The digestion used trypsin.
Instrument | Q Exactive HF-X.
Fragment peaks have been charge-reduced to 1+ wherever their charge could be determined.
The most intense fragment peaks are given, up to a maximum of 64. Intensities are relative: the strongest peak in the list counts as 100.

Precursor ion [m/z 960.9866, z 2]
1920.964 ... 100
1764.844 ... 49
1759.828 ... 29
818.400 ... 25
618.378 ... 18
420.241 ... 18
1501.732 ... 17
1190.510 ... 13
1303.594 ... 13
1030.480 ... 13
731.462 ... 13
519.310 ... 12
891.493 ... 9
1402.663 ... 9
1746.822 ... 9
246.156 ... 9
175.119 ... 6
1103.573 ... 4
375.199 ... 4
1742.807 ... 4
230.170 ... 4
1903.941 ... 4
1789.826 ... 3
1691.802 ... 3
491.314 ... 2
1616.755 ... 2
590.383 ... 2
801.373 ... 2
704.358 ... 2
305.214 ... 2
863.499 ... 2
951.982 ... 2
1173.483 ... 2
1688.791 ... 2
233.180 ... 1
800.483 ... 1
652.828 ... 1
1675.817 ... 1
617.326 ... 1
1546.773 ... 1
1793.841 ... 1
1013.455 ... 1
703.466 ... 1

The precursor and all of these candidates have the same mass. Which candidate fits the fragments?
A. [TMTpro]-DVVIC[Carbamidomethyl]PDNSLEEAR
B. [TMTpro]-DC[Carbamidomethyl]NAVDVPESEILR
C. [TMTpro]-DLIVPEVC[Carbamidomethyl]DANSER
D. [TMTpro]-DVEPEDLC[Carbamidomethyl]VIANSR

(A)

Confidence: 0.99
Ion assignments: y1+ (175.119), y2+ (246.156), intact tag (305.214), y3+ (375.199), b1+ (420.241), a2+ (491.314), b2+ (519.310), a3+ (590.383), y5+ (617.326), b3+ (618.378), a4+ (703.466), y6+ (704.358), b4+ (731.462), y7-NH3+ (801.373), y7+ (818.400), a5+ (863.499), b5+ (891.493), prec-H2O++ (951.982), y9-NH3+ (1013.455), y9+ (1030.480), b7+ (1103.573), y10-NH3+ (1173.483), y10+ (1190.510), y11+ (1303.594), y12+ (1402.663), y13+ (1501.732), b11+ (1546.773), b12+ (1675.817), prec+ (1920.964)